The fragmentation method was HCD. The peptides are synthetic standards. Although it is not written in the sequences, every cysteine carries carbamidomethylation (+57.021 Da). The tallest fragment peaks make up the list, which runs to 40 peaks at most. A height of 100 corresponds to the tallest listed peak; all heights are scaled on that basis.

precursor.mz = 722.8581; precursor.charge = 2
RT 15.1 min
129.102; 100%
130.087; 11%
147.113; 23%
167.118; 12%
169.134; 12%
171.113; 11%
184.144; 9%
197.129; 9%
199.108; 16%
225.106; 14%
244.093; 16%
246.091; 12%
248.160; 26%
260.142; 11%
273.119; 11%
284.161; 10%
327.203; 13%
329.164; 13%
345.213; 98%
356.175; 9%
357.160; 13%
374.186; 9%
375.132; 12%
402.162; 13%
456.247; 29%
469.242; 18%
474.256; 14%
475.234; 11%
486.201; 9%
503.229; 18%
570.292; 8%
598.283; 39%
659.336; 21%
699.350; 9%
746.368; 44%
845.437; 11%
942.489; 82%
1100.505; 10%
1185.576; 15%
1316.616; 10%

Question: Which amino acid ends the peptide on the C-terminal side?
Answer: That is lysine (K).

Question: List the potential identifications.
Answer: KMNEPVSGQEPTK
P(correct): 0.99

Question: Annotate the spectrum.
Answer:
* 147.113 = y1
* 248.160 = y2
* 345.213 = y3
* 474.256 = y4
* 659.336 = y6
* 746.368 = y7
* 845.437 = y8
* 942.489 = y9
* 1185.576 = y11
* 1316.616 = y12
* 260.142 = b2
* 374.186 = b3
* 503.229 = b4
* 699.350 = b6
* 1100.505 = b10
* 129.102 = y1-18
* 130.087 = y1-17
* 327.203 = y3-18
* 456.247 = y4-18
* 356.175 = b3-18
* 357.160 = b3-17
* 486.201 = b4-17
* 475.234 = a4
* 169.134 = int PV-28
* 171.113 = int PT-28
* 197.129 = int PV
* 199.108 = int PT
* 244.093 = int NE
* 246.091 = int MN
* 273.119 = int SGQ
* 284.161 = int PVS
* 375.132 = int MNE
* 402.162 = int SGQE
* 469.242 = int PVSGQ
* 598.283 = int PVSGQE

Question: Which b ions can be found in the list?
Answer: b2, b3, b4, b6 and b10.

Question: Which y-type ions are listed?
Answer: y1, y2, y3, y4, y6, y7, y8, y9, y11 and y12.

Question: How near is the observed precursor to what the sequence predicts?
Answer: Error -0.8 ppm vs. calculated m/z 722.8587.